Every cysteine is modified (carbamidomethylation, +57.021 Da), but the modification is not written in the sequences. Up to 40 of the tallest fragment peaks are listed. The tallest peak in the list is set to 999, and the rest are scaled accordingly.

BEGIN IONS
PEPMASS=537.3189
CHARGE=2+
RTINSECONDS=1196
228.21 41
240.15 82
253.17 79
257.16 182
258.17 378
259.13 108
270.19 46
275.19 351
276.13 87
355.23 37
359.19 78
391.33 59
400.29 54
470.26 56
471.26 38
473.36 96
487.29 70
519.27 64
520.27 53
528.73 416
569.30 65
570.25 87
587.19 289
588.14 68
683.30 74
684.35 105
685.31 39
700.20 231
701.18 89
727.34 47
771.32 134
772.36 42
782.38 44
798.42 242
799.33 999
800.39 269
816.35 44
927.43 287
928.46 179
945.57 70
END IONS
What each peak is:
  275.19 y2
  487.29 y4
  359.19 b3
  587.19 b5
  700.20 b6
  799.33 b7
  927.43 b8
  257.16 y2-H2O
  258.17 y2-NH3
  470.26 y4-NH3
  569.30 b5-H2O
  570.25 b5-NH3
  683.30 b6-NH3
  782.38 b7-NH3
  771.32 a7
  588.14 b5 iso1
  701.18 b6 iso1
  800.39 b7 iso1
  928.46 b8 iso1
Interpretation: RSDIDLVKK
Est. probability: 95%
Mods: none
Molecular formula: C46H84N14O15
Theoretical neutral mass: 1072.6241 Da
Share of listed intensity explained: 68%
Protein: ATP-dependent protease PrkA (prkA, P39134)
Position in protein: 369-377
Organism: Bacillus subtilis
Precursor neutral mass: 1072.623 Da

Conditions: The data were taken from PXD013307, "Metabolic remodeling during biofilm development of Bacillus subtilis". Sample origin: Bacillus subtilis subsp. subtilis NCIB 3610 = ATCC 6051 = DSM 10. Sample conditions: strain: NCIB 3610; material: pellicle biofilm cells; time: 32 h. enzyme=trypsin. Which fragmentation method? HCD. MS2 resolution: low (0.5 m/z tolerance).